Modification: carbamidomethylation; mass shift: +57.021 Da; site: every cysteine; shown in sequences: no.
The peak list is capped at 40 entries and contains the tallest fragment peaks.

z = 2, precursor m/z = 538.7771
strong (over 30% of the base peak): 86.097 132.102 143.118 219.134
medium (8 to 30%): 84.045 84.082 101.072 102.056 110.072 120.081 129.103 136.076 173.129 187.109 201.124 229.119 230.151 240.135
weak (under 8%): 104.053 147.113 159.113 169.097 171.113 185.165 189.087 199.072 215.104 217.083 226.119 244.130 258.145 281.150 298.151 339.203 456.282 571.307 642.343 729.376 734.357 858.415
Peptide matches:
1) VDKLDASESL (confident, 99%)
Mods: none
Precursor error: -0.1 ppm
Cleavages seen: 8 of 9
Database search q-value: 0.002
Observed mass: 1075.540 Da
Order not fixed by the main ion series: V1-D2
Ions assigned:
ion	m/z
L/I immonium	86.097
y2+	219.134
y1+	132.102
y2-H2O+	201.124
K-NH3 immonium	84.082
E immonium	102.056
E-H2O immonium	84.045
int. LD	229.119
a2+	187.109
b2+	215.104
int. SE	217.083
int. DK	244.130
b8+	858.415
int. SE-H2O	199.072
b4+	456.282
b5+	571.307
b6+	642.343
int. SE-CO	189.087
b7+	729.376
y7+	734.357

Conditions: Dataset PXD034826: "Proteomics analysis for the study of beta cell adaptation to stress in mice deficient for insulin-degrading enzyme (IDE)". Organism: Mus musculus. Sample conditions: strain: NOD; material: pancreatic islets. Proteins were digested with trypsin. Which instrument? timsTOF. Peaks come from MaxQuant's processed lists, in which most multiply charged fragments are given as 1+.